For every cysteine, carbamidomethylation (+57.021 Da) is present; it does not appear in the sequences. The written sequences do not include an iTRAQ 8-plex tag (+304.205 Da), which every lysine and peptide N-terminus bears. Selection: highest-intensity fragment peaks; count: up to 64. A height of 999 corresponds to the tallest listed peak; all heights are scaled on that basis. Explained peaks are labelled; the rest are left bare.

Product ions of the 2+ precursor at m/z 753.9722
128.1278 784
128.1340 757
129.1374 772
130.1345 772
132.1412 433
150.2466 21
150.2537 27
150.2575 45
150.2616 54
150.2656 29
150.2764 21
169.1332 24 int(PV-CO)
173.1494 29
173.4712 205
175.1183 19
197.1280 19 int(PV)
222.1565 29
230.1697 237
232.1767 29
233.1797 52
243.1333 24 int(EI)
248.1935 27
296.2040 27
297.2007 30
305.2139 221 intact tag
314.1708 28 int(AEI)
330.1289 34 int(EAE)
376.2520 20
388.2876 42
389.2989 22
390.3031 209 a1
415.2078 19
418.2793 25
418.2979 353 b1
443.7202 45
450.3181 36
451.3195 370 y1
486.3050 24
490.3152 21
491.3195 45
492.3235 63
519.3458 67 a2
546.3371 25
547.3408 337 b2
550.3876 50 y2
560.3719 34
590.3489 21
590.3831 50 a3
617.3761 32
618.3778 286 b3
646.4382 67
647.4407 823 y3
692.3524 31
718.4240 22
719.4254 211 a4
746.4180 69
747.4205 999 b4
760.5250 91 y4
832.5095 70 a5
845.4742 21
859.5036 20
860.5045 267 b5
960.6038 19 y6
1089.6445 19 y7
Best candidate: LEAEIPVK (confidence 99%)
Modified residues: only the fixed ones; Monoisotopic mass: 1505.9279 Da; Error: +1.3 ppm; Bonds covered: 7 of 7; Source protein: Glycerol-1-phosphate phosphohydrolase 2 (GPP2, P40106); Organism: Saccharomyces cerevisiae; Observed mass: 1505.930 Da; Residues the ladder does not order: none

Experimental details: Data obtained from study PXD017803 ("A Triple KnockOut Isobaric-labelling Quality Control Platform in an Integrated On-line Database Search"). Material from Saccharomyces cerevisiae was analysed. The digest was prepared with trypsin. The data were collected using HCD fragmentation.